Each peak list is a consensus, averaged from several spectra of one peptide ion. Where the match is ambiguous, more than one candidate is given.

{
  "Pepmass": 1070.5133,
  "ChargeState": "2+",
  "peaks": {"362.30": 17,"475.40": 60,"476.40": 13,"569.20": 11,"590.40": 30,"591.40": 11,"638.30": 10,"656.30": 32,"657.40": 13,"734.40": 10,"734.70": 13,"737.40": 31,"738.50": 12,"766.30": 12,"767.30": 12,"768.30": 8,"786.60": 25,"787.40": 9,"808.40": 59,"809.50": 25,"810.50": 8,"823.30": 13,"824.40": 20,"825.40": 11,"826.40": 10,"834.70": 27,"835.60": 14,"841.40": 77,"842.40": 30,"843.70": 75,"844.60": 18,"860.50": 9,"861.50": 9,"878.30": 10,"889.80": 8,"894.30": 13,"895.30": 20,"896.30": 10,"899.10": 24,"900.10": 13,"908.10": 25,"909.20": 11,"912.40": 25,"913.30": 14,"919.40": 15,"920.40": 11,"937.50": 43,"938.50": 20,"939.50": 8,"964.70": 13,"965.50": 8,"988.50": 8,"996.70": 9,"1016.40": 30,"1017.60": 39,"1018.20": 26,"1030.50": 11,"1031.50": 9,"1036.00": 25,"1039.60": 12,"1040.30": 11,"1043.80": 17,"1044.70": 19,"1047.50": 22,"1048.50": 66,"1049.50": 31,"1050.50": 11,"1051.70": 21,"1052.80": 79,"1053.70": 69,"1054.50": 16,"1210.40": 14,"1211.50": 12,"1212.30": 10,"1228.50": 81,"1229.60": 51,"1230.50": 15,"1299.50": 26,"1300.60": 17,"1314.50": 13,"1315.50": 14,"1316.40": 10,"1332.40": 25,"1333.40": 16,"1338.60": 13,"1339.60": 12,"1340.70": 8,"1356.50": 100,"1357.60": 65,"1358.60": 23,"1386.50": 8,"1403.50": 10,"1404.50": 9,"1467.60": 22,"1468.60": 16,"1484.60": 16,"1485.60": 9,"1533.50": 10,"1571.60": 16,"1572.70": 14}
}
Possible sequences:
1) Q[-17.0265]TIENSQGAYQEAFDISKK (high)
Mods: cyclisation to pyroglutamate on Q1
Matched intensity: 58%
Protein: 14-3-3 protein theta (Ywhaq, P68255)
Order not shown by the fragments: Q1-T2, Y10-Q11, S17-K19
Peaks accounted for: {"362.30": "y3+ +SKK", "475.40": "y4+ +I", "590.40": "y5+ +D", "737.40": "y6+ +F", "808.40": "y7+ +A", "937.50": "y8+ +E", "1228.50": "y10+ +YQ", "1299.50": "y11+ +A", "1356.50": "y12+ +G", "1484.60": "y13+ +Q", "1571.60": "y14+ +S", "786.60": "y14++", "843.70": "y15++ +N", "908.10": "y16++ +E", "964.70": "y17++ +I", "569.20": "b5+", "656.30": "b6+ +S", "841.40": "b8+ +QG", "912.40": "b9+ +A", "1332.40": "b12+ +YQE", "1403.50": "b13+ +A", "638.30": "b6-H2O+", "766.30": "b7-H2O+", "823.30": "b8-H2O+", "824.40": "b8-NH3+", "894.30": "b9-H2O+", "895.30": "b9-NH3+", "1314.50": "b12-H2O+", "1315.50": "b12-NH3+", "1386.50": "b13-NH3+", "1047.50": "y9-H2O+ or a10+", "476.40": "y4+ isotope", "591.40": "y5+ isotope", "657.40": "b6+ isotope", "738.50": "y6+ isotope", "809.50": "y7+ isotope", "825.40": "b8-NH3+ isotope", "842.40": "b8+ isotope", "896.30": "b9-NH3+ isotope", "913.30": "b9+ isotope", "938.50": "y8+ isotope", "1229.60": "y10+ isotope", "1300.60": "y11+ isotope", "1316.40": "b12-NH3+ isotope", "1333.40": "b12+ isotope", "1357.60": "y12+ isotope", "1404.50": "b13+ isotope", "1485.60": "y13+ isotope", "1572.70": "y14+ isotope"}

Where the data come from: Taxon: Rattus norvegicus. Ion dissociation was performed by CID. Low-resolution MS/MS; allow 0.5 m/z on fragment masses.